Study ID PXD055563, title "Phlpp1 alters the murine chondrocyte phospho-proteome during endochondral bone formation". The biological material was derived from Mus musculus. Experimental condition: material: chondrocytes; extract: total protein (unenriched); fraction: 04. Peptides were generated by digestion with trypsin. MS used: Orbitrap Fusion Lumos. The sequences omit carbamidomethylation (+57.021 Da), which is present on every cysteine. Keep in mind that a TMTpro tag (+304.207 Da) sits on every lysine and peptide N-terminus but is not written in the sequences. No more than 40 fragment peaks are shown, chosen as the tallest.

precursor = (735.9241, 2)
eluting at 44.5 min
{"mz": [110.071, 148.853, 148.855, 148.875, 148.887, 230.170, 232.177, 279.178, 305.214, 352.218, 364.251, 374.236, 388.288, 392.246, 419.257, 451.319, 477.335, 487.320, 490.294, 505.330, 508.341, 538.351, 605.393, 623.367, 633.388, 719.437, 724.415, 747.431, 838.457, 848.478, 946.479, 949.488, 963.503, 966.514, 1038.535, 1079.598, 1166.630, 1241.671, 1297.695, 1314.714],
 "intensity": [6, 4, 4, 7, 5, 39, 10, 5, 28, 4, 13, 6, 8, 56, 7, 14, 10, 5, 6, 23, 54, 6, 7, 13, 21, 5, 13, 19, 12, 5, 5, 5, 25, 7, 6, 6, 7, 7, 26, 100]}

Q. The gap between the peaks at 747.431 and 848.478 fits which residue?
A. Here the gap is 101.047, a match for threonine (T) with its residue mass of 101.048.

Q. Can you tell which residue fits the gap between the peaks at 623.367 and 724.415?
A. Observed 101.048, residue mass 101.048, matched to threonine (T).

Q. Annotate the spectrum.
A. whole tag = 305.214, a1 = 364.251, b1 = 392.246, y1 = 451.319, a2 = 477.335, b2-18 = 487.320, b2 = 505.330, y2 = 508.341, a3 = 605.393, y3 = 623.367, b3 = 633.388, a4 = 719.437, y4 = 724.415, b4 = 747.431, y5 = 838.457, b5 = 848.478, b6-17 = 946.479, y6-17 = 949.488, b6 = 963.503, y6 = 966.514, y7 = 1079.598

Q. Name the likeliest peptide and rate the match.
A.
- SLQNTDGK, 99%

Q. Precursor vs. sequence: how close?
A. +0.1 ppm, based on a calculated m/z of 735.9240.